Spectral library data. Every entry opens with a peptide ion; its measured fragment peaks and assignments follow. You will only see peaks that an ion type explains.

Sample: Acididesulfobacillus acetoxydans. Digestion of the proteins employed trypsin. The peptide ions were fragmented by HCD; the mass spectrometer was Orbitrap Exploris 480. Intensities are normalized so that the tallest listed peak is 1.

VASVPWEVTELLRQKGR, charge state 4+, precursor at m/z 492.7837
<peaks>
102.056 <0.13> Imm-E
143.118 <0.26> a2
159.093 <0.28> Imm-W
171.114 <0.23> b2
175.120 <0.17> y1
240.136 <0.14> b3-H2O
256.146 <0.14> internal PW-CO
284.141 <0.21> internal PW
500.307 <0.29> y8^2+
537.973 <1.00> y13^3+
542.318 <0.12> y9-NH3^2+
550.833 <0.99> y9^2+
600.367 <0.93> y10^2+
655.884 <0.13> y11-H2O^2+
656.371 <0.16> y11-NH3^2+
664.889 <0.92> y11^2+
757.932 <0.42> y12^2+
758.430 <0.46> y12^2+ isotope
806.456 <0.74> y13^2+
</peaks>
Match confidence: 0.99

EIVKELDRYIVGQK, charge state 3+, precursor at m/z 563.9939
<peaks>
129.103 <0.96> y1-H2O
130.087 <0.23> y1-NH3
147.114 <0.46> y1
201.124 <0.18> internal LD-CO
215.140 <0.79> a2
229.119 <0.22> internal LD
243.135 <0.27> b2
332.195 <0.14> y3
483.283 <0.14> y12^3+
546.313 <0.21> y9^2+
557.988 <1.00> p-H2O^3+
610.837 <0.34> y10^2+
666.374 <0.11> y11-NH3^2+
674.886 <0.52> y11^2+
715.908 <0.11> y12-NH3^2+
724.420 <0.73> y12^2+
</peaks>
Match confidence: 0.99